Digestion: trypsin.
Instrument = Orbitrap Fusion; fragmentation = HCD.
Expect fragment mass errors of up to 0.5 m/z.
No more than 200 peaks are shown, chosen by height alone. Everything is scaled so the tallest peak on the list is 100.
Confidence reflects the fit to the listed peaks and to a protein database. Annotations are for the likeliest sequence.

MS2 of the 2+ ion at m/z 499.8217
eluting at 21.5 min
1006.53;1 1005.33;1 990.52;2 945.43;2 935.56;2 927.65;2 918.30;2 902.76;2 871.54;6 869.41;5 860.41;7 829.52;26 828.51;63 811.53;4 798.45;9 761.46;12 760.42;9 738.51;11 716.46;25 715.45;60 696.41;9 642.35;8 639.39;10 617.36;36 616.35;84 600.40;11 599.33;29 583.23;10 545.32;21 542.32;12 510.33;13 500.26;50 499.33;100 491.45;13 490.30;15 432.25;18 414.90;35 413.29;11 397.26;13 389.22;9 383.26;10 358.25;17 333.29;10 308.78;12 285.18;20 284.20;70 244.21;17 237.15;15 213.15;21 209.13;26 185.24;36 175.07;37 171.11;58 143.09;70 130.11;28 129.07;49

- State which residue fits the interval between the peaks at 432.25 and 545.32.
  A residue mass of 113.08, that of leucine or isoleucine (L/I), matches the observed gap of 113.07.

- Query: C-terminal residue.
  It is arginine (R).

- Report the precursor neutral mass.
  The neutral mass is 997.629 Da, from (m/z − 1.00728) × 2.

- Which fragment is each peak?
  175.07,y1 +R
432.25,y3 +KE
545.32,y4 +L
616.35,y5 +A
308.78,y5^2
715.45,y6 +V
358.25,y6^2
828.51,y7 +L
414.90,y7^2
927.65,y8 +V
171.11,b2 +AV
284.20,b3 +L
383.26,b4 +V
811.53,y7-NH3
143.09,a2
617.36,y5 isotope
716.46,y6 isotope
829.52,y7 isotope

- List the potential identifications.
  AVLVALKER - high

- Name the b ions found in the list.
  b2, b3 and b4.

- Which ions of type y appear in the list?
  y1, y3, y4, y5, y6, y7 and y8.

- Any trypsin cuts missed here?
  Missed after K7; count 1.